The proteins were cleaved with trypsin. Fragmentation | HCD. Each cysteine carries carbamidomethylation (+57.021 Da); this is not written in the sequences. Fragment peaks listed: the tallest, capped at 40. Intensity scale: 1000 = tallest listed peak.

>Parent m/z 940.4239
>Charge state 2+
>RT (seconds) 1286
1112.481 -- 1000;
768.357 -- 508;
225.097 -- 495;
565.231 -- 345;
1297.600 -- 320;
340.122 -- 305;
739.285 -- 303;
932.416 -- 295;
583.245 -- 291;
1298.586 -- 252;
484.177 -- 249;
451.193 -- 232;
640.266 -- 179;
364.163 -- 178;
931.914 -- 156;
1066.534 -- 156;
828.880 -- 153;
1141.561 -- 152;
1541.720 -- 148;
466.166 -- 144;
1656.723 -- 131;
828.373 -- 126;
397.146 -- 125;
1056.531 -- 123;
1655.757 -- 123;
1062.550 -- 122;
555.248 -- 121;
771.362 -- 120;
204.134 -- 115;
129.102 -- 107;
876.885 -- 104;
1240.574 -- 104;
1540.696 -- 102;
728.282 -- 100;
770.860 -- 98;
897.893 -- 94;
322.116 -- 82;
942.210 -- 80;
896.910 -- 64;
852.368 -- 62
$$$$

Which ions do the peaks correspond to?
129.102 y1-H2O
204.134 y2
225.097 b2
322.116 b3-H2O
340.122 b3
364.163 y3
397.146 b4
451.193 y4
466.166 b5-H2O
484.177 b5
555.248 a6
565.231 b6-H2O
583.245 b6
640.266 b7
739.285 y6
768.357 b8
770.860 y14²⁺
771.362 y14²⁺ isotope
828.373 y15²⁺
828.880 y15²⁺ isotope
852.368 y7
896.910 y16²⁺
931.914 prec-NH3²⁺
932.416 prec-NH3²⁺ isotope
1112.481 y9
1141.561 b11
1240.574 y10
1297.600 y11
1655.757 y15

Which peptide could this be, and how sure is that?
#1 SHDGSVGKPYICQSCGK (99%)